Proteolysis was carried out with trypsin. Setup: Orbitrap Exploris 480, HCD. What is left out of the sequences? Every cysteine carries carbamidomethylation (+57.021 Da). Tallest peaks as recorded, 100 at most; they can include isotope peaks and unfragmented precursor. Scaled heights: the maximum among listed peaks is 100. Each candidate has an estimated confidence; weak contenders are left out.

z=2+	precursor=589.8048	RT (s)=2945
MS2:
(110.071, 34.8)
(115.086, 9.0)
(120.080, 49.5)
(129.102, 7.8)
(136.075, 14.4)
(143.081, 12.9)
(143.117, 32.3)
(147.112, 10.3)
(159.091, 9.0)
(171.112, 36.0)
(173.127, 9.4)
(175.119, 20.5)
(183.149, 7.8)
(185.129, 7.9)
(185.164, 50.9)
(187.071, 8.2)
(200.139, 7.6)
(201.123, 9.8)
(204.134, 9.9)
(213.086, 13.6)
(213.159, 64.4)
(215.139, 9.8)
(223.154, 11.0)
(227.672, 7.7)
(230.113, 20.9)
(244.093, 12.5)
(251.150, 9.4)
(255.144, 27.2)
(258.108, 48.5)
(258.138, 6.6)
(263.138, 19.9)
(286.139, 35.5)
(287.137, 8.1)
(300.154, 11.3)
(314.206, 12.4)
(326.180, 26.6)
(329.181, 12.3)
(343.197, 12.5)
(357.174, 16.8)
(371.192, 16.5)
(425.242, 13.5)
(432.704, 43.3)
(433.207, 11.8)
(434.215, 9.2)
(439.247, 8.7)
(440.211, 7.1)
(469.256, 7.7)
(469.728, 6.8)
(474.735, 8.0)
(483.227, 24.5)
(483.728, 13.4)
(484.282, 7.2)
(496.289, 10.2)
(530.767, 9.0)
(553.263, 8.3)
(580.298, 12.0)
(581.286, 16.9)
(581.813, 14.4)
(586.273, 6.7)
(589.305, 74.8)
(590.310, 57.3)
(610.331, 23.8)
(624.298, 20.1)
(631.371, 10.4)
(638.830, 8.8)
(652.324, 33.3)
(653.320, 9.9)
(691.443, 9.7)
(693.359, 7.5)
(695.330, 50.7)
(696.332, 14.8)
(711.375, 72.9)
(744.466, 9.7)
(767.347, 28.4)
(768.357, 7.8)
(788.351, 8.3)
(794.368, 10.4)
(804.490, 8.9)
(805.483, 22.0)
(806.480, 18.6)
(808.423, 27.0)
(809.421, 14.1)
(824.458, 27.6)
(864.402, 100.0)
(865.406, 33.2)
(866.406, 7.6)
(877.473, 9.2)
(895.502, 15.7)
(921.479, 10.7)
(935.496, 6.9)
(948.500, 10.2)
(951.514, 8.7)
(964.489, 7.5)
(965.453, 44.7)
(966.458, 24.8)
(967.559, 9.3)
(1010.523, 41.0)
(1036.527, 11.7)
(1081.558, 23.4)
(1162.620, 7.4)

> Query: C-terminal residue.
K = lysine.

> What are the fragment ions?
147.112 (y1), 204.134 (y2), 553.263 (y5), 624.298 (y6), 695.330 (y7), 808.423 (y8), 1036.527 (y10), 143.081 (b2), 258.108 (b3), 371.192 (b4), 484.282 (b5), 129.102 (y1-H2O), 115.086 (a2), 230.113 (a3), 343.197 (a4), 581.286 (p-NH3^2), 120.080 (Imm-F), 696.332 (y7 isotope), 809.421 (y8 isotope)

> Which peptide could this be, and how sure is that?
AADLLAADFSGK - near certain, 98%
Probable co-eluting peptide: VLTPDAFVCR, 2+, precursor 589.31. Ions: 175.119 (y1), 213.159 (b2), 314.206 (b3), 434.215 (y3), 652.324 (y5), 767.347 (y6), 864.402 (y7), 965.453 (y8)